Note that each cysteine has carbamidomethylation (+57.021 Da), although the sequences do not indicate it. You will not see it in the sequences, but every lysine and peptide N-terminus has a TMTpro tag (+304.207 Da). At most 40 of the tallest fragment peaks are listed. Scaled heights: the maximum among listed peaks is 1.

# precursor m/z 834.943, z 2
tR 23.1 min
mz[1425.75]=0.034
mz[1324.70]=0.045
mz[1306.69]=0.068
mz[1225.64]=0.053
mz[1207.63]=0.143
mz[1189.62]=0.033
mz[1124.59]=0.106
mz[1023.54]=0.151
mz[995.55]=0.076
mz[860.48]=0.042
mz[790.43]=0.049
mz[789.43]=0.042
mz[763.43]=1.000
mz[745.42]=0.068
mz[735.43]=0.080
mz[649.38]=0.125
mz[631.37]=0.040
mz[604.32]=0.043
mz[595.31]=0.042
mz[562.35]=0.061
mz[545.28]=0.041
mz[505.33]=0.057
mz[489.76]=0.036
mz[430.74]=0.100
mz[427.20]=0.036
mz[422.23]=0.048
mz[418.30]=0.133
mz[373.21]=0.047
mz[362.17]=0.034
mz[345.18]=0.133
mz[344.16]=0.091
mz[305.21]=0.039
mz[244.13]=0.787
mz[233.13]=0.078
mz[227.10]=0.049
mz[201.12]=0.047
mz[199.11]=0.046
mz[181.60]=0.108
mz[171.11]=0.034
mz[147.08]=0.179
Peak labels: 147.08 [y1], 171.11 [int TP-CO], 199.11 [int TP], 201.12 [int TV], 227.10 [y2-NH3], 244.13 [y2], 305.21 [cleaved tag], 344.16 [int PYT-H2O], 345.18 [y3], 362.17 [int PYT], 418.30 [b1], 505.33 [b2], 562.35 [b3], 631.37 [b4-H2O], 649.38 [b4], 735.43 [a5], 745.42 [b5-H2O], 763.43 [b5], 860.48 [b6], 995.55 [a7], 1023.54 [b7], 1124.59 [b8], 1207.63 [b9-H2O], 1225.64 [b9], 1306.69 [b10-H2O], 1324.70 [b10], 1425.75 [b11]
Assignment: LSGSNPYTTVTPQ (0.99)
Chemical formula: C67[13C]7H118N16[15N]2O25; Calculated mass: 1667.8691 Da; Protein match: Alpha-actinin-4 (Actn4, P57780); Position in protein: 606-618; Protein's organism: Mus musculus; Measured neutral mass: 1667.871 Da; Cleavage: one end was not made by the enzyme; Stretches of unproven order: none

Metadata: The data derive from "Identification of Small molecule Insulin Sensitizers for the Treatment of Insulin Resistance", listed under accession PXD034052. The sample material stems from Mus musculus. Cleaved with trypsin. Instrument = Orbitrap Eclipse; fragmentation = HCD.